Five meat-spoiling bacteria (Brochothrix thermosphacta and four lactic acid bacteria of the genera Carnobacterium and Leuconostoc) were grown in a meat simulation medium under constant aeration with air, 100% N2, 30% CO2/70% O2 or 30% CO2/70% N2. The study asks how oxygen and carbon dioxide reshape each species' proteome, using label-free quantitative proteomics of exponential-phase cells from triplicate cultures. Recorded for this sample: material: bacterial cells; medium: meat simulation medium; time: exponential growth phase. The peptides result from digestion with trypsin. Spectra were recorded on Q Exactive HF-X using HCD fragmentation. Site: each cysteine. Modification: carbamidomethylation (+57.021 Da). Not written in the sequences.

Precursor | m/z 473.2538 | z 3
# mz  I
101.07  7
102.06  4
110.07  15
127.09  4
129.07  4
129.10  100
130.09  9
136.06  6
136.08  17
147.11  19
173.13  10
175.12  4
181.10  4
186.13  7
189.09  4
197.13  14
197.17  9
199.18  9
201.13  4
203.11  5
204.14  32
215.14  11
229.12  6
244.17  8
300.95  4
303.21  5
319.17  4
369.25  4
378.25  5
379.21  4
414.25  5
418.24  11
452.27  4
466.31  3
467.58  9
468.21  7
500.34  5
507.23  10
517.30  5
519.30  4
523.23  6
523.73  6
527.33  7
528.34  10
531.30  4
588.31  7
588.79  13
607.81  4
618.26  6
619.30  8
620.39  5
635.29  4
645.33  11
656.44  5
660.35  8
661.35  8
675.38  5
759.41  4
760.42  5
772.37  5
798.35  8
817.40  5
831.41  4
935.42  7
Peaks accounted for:
y_1 +K: 147.11
y_2 +G: 204.14
y_3 +D: 319.17
y_5 +GM: 507.23
y_6 +Q: 635.29
y_7 +Y: 798.35
y_8 +H: 935.42
y_8^2: 468.21
y_10^2 +IQ: 588.79
y_11^2 +I: 645.33
b_5: 620.39
b_10^2: 607.81
y_1-H2O: 129.10
y_1-NH3: 130.09
y_2-H2O: 186.13
y_6-NH3: 618.26
y_9-H2O^2: 523.23
y_9-NH3^2: 523.73
b_4-NH3: 466.31
precursor-NH3^3: 467.58
int IQH: 379.21
Q immonium: 101.07
H immonium: 110.07
Y immonium: 136.08
Interpretation: KIIQHYQGMDGK (confidence 0.99)
PTMs: none | Calculated mass: 1416.7184 Da | Error: +14.9 ppm | Explained intensity: 56% | From protein: Glutamine--fructose-6-phosphate aminotransferase [isomerizing] (glmS, A0AAW9JYT9) | Residues: 267-278 | Stretches of unproven order: I3-Q4, G8-M9